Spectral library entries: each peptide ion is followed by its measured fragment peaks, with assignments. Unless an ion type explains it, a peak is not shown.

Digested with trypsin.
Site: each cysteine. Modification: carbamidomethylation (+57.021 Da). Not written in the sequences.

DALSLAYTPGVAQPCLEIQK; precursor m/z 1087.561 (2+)
300.149[8] b3,
369.172[21] b4-H2O,
371.193[3] int(EIQ),
387.182[10] b4,
388.254[10] y3,
472.272[6] a5,
482.257[24] b5-H2O,
500.264[10] b5,
517.293[21] y4,
543.308[7] a6,
553.292[19] b6-H2O,
571.302[87] b6,
613.299[4] int(PCLEI),
670.342[14] y12^2,
706.372[9] a7,
716.361[18] b7-H2O,
720.878[5] y13^2,
734.370[42] b7,
802.405[3] y14^2,
807.423[17] a8,
817.406[33] b8-H2O,
835.415[92] b8,
887.457[26] y7,
932.465[4] b9,
1015.519[6] y8,
1287.658[3] b13,
1339.704[25] y12,
1874.966[21] y17,
2174.117[100] precursor
Estimated confidence: 99%

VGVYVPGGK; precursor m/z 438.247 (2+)
235.139[2] int(VY-CO),
256.162[2] b3,
261.153[8] y3,
263.134[6] int(VY),
310.669[2] y6^2,
358.203[100] y4,
391.229[9] a4,
419.224[9] b4,
457.271[22] y5,
518.287[1] b5,
620.334[29] y6,
719.406[6] y7,
776.425[40] y8
Estimated confidence: 99%

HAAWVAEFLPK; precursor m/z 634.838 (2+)
466.213[28] b4,
537.288[99] a5,
565.285[100] b5,
737.369[68] a7,
765.354[28] b7,
1007.513[38] b9-H2O,
1025.521[91] b9,
1060.581[46] y9
Estimated confidence: 98%

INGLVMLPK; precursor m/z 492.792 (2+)
226.153[4] y2-H2O,
228.129[12] b2,
267.141[8] b3-H2O,
270.178[25] int(GLV),
285.148[50] b3,
344.195[6] int(LVM),
357.249[50] y3,
381.211[6] b4-NH3,
384.219[25] int(NGLV),
436.249[6] y8^2,
483.786[5] precursor-H2O^2,
488.283[66] y4,
497.301[5] b5,
587.354[100] y5,
600.347[16] a6,
611.318[11] b6-NH3,
628.342[42] b6,
700.439[11] y6,
757.459[93] y7,
854.469[26] y8-NH3,
871.503[89] y8
Estimated confidence: 99%